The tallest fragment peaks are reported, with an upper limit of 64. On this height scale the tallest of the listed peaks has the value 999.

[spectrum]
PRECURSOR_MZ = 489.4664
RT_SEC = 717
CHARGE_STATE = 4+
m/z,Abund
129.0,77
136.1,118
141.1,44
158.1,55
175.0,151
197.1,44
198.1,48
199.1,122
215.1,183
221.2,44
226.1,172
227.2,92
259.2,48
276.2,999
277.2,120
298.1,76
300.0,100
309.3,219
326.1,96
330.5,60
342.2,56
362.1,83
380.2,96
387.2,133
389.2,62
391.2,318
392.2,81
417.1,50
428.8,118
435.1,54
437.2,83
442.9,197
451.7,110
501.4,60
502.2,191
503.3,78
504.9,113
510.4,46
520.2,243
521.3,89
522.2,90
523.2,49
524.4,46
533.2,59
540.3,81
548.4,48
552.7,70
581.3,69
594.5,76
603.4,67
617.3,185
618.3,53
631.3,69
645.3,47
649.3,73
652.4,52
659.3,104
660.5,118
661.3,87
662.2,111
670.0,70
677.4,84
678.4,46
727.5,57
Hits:
1. EIHC(+57.02)HPQYGTDPEDTR - 99%
Elemental formula: C81H119N25O30S | Calculated monoisotopic mass: 1953.8275 Da | Error: +4.6 ppm | Intensity explained: 51% | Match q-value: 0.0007 | Stretches of unproven order: E1-H3, P6-Q7, G9-D11
Fragment annotation:
immonium Y: 136.1
y1-NH3: 158.1
y1: 175.0
a2: 215.1
y2: 276.2
y5++: 309.3
b3: 380.2
y3: 391.2
y3 isotope: 392.2
b7++: 451.7
y4-H2O: 502.2
y4: 520.2
y4 isotope: 521.3
b4-H2O or b13+++: 522.2
b8++: 533.2
b4: 540.3
y5: 617.3
y5 isotope: 618.3
b5-H2O: 659.3
b5: 677.4
b5 isotope: 678.4

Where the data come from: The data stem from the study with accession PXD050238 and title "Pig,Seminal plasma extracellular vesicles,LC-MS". The sample is from Sus scrofa domesticus. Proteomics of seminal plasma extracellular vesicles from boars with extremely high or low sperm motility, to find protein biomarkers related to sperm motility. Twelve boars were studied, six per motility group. Cleaved with trypsin. Instrument: Orbitrap Fusion, HCD. Fragment m/z values are accurate only to about 0.5.